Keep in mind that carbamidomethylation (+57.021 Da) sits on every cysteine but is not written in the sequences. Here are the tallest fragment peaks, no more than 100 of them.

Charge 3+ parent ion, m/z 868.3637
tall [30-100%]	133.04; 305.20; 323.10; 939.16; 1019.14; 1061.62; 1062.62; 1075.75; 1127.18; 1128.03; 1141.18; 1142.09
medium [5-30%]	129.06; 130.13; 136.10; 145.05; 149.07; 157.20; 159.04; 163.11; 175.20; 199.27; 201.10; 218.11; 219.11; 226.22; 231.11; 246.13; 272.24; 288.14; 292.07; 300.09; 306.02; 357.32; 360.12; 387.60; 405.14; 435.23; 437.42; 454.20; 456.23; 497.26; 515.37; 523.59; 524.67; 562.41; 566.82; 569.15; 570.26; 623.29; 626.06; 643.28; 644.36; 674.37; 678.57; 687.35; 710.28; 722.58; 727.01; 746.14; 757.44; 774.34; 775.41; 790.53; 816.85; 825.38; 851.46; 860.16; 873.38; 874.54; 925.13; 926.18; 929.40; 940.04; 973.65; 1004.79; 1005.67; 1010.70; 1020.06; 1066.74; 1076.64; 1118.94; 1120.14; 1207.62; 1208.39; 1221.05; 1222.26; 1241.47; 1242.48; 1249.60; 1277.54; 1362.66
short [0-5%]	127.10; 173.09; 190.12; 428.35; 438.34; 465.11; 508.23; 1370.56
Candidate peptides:
- ERNTAAMVCSLENRDECLMCGS (confidence 99%)
PTMs: only the fixed ones
Cleavages seen: 15 of 21
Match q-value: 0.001
From protein: Ribonucleoside-diphosphate reductase large subunit (RRM1, P23921)
Position in protein: 771-792
Species: Homo sapiens
Observed mass: 2602.069 Da
Order not fixed by the main ion series: R2-A6, C9-L11
Peak annotations:
- b19(2+), 1141.18
- y9, 1127.18
- b18(2+), 1075.75
- b17(2+), 1019.14
- y3, 323.10
- b16(2+), 939.16
- y9 iso1, 1128.03
- b15(2+), 874.54
- b7, 774.34
- y21(3+), 825.38
- b8, 873.38
- b18-18(2+), 1066.74
- b6, 643.28
- b14(2+), 816.85
- b20(2+), 1221.05
- y4, 454.20
- b12, 1362.66
- y2-18, 145.05
- b7 iso1, 775.41
- b21(2+), 1249.60
- y2, 163.11
- y10, 1241.47
- y11, 1370.56

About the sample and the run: Derived from Homo sapiens. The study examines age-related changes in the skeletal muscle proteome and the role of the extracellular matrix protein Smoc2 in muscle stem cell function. Digestion of the proteins employed trypsin. The spectra were recorded on Orbitrap Fusion Lumos. Low-resolution MS/MS; allow 0.5 m/z on fragment masses.